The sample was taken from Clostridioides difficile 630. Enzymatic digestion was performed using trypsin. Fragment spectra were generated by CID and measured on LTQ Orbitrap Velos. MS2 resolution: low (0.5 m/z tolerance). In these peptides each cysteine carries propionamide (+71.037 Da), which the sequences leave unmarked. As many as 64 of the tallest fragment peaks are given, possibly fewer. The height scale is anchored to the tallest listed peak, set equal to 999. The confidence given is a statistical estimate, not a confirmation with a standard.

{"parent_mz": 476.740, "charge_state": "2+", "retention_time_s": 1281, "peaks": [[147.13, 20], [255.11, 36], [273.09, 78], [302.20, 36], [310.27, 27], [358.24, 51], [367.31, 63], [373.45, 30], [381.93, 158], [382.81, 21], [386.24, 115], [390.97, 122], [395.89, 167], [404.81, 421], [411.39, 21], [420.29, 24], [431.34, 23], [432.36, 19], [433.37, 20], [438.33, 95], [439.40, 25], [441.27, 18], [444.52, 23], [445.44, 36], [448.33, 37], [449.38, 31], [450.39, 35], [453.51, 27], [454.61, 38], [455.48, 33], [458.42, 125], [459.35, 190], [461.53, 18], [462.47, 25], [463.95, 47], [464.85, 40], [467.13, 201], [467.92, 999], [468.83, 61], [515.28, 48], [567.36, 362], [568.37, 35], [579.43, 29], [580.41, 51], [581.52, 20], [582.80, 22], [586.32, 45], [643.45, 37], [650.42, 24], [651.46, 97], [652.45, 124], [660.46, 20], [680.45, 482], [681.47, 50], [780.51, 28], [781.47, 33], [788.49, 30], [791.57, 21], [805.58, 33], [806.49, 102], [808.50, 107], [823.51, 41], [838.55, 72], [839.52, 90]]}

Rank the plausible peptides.
1. GSQIEAGYK (99%)

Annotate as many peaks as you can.
y1 (147.13); b3-18 (255.11); b3 (273.09); y2 (310.27); a4 (358.24); y3 (367.31); b4 (386.24); y7-18(2+) (395.89); y7(2+) (404.81); y4-18 (420.29); y4 (438.33); y4 M+1 (439.40); y8(2+) (448.33); precursor-18(2+) (467.92); b5 (515.28); y5 (567.36); b6 (586.32); b7 (643.45); y6 (680.45); y6 M+1 (681.47); b8-18 (788.49); b8 (806.49); y7 (808.50)